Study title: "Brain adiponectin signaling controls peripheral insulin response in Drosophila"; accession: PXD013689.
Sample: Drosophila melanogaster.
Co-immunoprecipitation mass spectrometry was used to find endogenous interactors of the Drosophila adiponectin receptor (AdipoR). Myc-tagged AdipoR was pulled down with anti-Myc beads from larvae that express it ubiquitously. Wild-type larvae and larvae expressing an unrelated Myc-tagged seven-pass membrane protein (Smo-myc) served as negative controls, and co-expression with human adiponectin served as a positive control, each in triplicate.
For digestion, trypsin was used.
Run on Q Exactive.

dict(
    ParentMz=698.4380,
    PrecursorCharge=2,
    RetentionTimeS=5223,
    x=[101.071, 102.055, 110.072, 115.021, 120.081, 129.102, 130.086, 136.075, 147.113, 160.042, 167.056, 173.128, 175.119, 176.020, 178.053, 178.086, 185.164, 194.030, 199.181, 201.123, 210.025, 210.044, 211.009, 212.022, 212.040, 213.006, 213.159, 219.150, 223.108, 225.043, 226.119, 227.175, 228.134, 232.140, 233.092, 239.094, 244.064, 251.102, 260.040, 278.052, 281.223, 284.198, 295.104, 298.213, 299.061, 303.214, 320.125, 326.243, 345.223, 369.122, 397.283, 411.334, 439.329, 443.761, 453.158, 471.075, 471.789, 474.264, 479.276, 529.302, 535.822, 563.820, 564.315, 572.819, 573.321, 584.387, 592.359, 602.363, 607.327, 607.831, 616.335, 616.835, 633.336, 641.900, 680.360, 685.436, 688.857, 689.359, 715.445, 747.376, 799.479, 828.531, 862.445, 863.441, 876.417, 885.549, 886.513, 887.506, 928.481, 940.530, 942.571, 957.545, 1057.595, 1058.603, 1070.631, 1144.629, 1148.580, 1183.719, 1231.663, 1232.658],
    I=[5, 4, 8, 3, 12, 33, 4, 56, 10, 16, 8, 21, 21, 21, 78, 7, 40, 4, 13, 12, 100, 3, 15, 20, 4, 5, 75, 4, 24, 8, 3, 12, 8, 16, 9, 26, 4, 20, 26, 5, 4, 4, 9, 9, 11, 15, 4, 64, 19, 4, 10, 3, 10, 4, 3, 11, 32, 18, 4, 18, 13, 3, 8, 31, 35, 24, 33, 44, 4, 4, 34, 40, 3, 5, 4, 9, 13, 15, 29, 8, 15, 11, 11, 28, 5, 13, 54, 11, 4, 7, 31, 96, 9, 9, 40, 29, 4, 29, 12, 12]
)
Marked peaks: 147.113 y1 +K | 303.214 y2 +R | 584.387 y5 +PAL | 685.436 y6 +T | 799.479 y7 +N | 886.513 y8 +S | 443.761 y8^2+ | 957.545 y9 +A | 479.276 y9^2+ | 1070.631 y10 +I | 535.822 y10^2+ | 1183.719 y11 +L | 592.359 y11^2+ | 641.900 y12^2+ +V | 213.159 b2 +LV | 326.243 b3 +L | 439.329 b4 +I | 129.102 y1-18 | 130.086 y1-17 | 940.530 y9-17 | 185.164 a2 | 411.334 a4 | 298.213 internal LIA | 397.283 internal VLIA
Matches: {"LVLIASNTPALRK": 0.99}
Formula: C63H114N18O17
Explained intensity: 34%
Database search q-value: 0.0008
Order not fixed by the main ion series: P9-L11
Looks chimeric with: YSSDGGLIKEIGR (2+, m/z 697.86): 175.119 y1 | 232.140 y2 | 251.102 b2 | 345.223 y3 | 453.158 b4 | 474.264 y4 | 602.363 y5 | 715.445 y6 | 828.531 y7 | 885.549 y8 | 942.571 y9 | 1057.595 y10 | 1144.629 y11 | 1231.663 y12